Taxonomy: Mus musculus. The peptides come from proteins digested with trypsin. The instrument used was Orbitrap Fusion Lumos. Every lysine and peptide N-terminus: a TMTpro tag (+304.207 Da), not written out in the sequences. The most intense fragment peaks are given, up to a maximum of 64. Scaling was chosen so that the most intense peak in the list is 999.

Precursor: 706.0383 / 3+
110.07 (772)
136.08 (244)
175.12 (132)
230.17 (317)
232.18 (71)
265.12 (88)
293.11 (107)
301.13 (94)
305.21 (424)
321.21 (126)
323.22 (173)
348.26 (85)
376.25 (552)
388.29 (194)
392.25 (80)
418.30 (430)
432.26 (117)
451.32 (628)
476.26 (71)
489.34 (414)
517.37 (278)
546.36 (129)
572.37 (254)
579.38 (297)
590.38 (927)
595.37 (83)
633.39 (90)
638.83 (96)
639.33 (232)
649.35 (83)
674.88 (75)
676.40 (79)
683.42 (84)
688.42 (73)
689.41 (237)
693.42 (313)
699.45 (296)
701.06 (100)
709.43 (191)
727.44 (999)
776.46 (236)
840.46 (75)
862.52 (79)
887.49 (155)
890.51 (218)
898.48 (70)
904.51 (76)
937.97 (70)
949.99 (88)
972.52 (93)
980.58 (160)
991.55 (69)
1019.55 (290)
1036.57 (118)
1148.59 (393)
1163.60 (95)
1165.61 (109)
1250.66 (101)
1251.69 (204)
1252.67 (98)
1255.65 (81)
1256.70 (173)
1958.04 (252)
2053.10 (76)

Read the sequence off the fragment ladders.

Neutral precursor mass: 2115.093 Da, from m/z 706.0383 at charge 3+.

y-ion ladder, read starting at the C-terminus, from H2O plus a proton (19.018):
y1 451.32: +432.30 = K(+304.21)
y2 579.38: +128.06 = Q
y3 693.42: +114.04 = N
y4 840.46: +147.04 = M(+15.99)
What is left from the last y ion to MH+: 1275.64 = residues left unassigned

b ions in order from the N-terminus, measured from a proton (1.007):
b1 376.25: +375.24 = A with the terminal +304.21
b2 489.34: +113.09 = L/I
b3 590.38: +101.04 = T
b4 727.44: +137.06 = H
b5 890.51: +163.07 = Y
b6 1019.55: +129.04 = E
b7 1148.59: +129.04 = E

The complement of y 840.46 lies 128.06 from b 1148.59: Q

The assignment is AITHYEEQM(ox)NQK, and calculation gives its mass as 2115.092 Da. The steps do not tell L from I, so the letters chosen there are not shown by the ladders.

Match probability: 99%
Peaks accounted for:
727.44 → b4
590.38 → b3
110.07 → immonium H
451.32 → y1
376.25 → b1
305.21 → tag ion
489.34 → b2
1148.59 → b7
693.42 → y3
579.38 → y2
699.45 → a4
1019.55 → b6
572.37 → b3-H2O
136.08 → immonium Y
776.46 → y4-CH4SO
890.51 → b5
709.43 → b4-H2O
293.11 → int. YE
638.83 → b8^2+
301.13 → int. HY
265.12 → int. YE-CO
348.26 → a1
676.40 → y3-NH3
862.52 → a5
904.51 → y5-CH4SO
840.46 → y4
991.55 → a6